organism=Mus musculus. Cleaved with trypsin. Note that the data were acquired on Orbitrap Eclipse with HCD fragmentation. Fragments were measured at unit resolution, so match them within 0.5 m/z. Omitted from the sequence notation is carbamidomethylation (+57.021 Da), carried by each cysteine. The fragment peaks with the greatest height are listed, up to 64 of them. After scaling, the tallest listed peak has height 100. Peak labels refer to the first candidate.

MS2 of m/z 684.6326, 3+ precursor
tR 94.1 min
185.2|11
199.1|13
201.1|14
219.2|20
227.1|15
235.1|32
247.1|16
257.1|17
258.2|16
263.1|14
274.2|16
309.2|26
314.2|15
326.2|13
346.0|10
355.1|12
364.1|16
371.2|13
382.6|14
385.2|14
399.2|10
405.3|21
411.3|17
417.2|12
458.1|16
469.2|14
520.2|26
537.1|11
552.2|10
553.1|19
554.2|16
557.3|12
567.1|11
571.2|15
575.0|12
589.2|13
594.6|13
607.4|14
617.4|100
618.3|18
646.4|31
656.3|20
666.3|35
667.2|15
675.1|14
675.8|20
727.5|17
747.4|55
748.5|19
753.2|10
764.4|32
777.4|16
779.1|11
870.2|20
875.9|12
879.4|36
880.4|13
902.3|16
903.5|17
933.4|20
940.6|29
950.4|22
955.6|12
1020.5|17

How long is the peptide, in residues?
The peptide is 17 residues long.

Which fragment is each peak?
274.2 = y2 +VR | 405.3 = y3 +M | 520.2 = y4 +D | 617.4 = y5 +P | 309.2 = y5 2+ | 764.4 = y6 +F | 879.4 = y7 +D | 950.4 = y8 +A | 263.1 = b2 +DF | 364.1 = b3 +T | 747.4 = y6-NH3 | 933.4 = y8-NH3 | 469.2 = b8-H2O 2+ | 235.1 = a2 | 618.3 = y5 13C | 748.5 = y6-NH3 13C | 880.4 = y7 13C

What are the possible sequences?
#1 DFTFNQDSFADFPDMVR: very high, 99%

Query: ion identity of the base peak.
Peak at m/z 617.4, assigned y5: the last 5 residues (PDMVR), charge 1+.

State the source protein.
Lysosomal alpha-glucosidase (Gaa, P70699), residues 413 to 429.